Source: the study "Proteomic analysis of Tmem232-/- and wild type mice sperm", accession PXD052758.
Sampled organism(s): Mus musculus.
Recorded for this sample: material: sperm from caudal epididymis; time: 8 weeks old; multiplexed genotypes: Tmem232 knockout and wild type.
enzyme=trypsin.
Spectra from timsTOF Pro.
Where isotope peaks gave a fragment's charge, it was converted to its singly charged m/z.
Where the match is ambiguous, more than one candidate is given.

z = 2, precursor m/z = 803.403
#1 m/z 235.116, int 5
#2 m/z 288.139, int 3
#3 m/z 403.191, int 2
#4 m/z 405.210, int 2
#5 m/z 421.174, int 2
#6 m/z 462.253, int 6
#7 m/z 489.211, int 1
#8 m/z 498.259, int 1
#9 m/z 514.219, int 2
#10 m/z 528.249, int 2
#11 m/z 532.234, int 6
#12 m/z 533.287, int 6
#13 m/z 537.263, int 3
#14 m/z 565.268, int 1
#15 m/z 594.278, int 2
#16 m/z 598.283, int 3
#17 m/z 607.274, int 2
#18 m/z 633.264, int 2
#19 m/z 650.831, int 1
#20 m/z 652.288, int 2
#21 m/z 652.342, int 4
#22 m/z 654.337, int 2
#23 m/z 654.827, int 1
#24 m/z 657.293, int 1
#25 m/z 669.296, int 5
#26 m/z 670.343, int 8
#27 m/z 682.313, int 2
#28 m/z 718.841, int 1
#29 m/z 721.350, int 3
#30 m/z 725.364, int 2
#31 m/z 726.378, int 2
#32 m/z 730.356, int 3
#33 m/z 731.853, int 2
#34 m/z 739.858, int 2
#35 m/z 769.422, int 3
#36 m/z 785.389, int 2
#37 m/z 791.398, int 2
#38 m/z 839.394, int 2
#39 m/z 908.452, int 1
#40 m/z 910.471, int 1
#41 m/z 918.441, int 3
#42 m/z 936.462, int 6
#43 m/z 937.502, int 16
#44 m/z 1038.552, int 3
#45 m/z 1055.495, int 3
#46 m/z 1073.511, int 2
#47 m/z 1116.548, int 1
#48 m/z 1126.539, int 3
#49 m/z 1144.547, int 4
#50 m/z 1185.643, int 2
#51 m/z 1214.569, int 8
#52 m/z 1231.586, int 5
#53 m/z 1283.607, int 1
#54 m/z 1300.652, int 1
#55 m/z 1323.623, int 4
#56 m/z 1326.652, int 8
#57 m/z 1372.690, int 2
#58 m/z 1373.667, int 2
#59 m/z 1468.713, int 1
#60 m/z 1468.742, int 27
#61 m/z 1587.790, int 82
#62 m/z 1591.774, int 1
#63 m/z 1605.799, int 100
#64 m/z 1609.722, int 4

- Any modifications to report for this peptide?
  No, none.

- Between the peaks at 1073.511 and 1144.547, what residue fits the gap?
  They sit 71.036 apart, and that matches alanine (A) (residue mass 71.037).

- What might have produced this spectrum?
  HPADFTPAVHASLDK (high, 99%)

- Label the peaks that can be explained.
  b2 at 235.116, y4 at 462.253, b10-H2O++ at 528.249, y5 at 533.287, b10++ at 537.263, y12++ at 650.831, y6-H2O at 652.342, b6 at 669.296, y6 at 670.343, b14-H2O++ at 721.350, b14++ at 730.356, y7 at 769.422, b9-H2O at 918.441, b9 at 936.462, y9 at 937.502, y10 at 1038.552, b10-H2O at 1055.495, b10 at 1073.511, a11 at 1116.548, b11-H2O at 1126.539, b11 at 1144.547, y11 at 1185.643, b12 at 1231.586, y12-NH3 at 1283.607, y12 at 1300.652, b13-H2O at 1326.652, y14 at 1468.742, precursor at 1605.799

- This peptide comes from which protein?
  Hemoglobin subunit alpha (Hba, P01942), residues 114 to 128 (other genes whose proteins hold it: 6).